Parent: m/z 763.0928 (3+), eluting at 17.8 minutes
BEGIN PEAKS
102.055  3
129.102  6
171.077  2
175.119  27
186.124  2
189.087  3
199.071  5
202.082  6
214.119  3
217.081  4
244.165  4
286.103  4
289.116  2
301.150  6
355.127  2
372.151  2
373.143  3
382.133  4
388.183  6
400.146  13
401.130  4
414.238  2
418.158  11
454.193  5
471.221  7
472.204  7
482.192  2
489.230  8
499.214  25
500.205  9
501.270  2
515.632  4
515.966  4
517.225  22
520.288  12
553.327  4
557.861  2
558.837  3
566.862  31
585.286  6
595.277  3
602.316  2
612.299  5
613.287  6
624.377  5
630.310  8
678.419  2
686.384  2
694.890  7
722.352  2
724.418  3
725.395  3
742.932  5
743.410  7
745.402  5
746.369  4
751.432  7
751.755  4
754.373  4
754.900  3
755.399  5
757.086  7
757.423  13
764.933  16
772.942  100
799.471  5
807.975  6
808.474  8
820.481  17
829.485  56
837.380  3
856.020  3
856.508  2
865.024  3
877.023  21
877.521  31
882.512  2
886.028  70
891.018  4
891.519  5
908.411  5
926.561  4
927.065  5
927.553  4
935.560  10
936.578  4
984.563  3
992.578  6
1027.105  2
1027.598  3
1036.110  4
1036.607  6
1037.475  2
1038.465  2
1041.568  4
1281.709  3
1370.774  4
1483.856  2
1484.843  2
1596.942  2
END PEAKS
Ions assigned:
- 175.12: y1 +R
- 678.42: y5
- 566.86: y9^2
- 624.38: y10^2 +D
- 724.42: y12^2 +AE
- 772.94: y13^2 +P
- 829.49: y14^2 +L
- 886.03: y15^2 +I
- 935.56: y16^2 +V
- 992.58: y17^2 +N
- 217.08: b2 +ES
- 418.16: b4 +SN
- 517.23: b5 +V
- 630.31: b6 +I
- 820.48: y14-H2O^2
- 877.02: y15-H2O^2
- 877.52: y15-NH3^2
- 926.56: y16-H2O^2
- 199.07: b2-H2O
- 286.10: b3-H2O
- 400.15: b4-H2O
- 401.13: b4-NH3
- 499.21: b5-H2O
- 612.30: b6-H2O
- 613.29: b6-NH3
- 102.06: a1
- 189.09: a2
- 489.23: a5
- 602.32: a6
- 757.09: p-H2O^3
- 757.42: p-NH3^3
- 186.12: internal-GK
- 202.08: internal-SN
- 214.12: internal-NV
- 289.12: internal-SSN
- 301.15: internal-SNV
- 388.18: internal-SSNV
- 414.24: internal-SNVI
- 927.07: y16-H2O^2 13C
First choice: ESSNVILPAEDGKLRPHLRR, 99%
Molecular formula: C98H167N33O30; Theoretical neutral mass: 2286.2557 Da; Error: +0.4 ppm; Cleavages seen: 11 of 19; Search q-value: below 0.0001; Source protein: L-glutamate gamma-semialdehyde dehydrogenase (Amuc_2066, B2UPA5); Location: 132-151; Taxon: Akkermansia muciniphila; Neutral mass: 2286.257 Da

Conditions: This one is from Akkermansia muciniphila ATCC BAA-835. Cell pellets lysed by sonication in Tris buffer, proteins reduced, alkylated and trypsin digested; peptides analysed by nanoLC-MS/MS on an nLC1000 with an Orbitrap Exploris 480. Experimental condition: strain: MucT (ATCC BAA-835); material: cells; medium: basal medium; treatment: vehicle control; time: 21 h. Proteins were digested with trypsin. Acquisition: HCD on Orbitrap Exploris 480.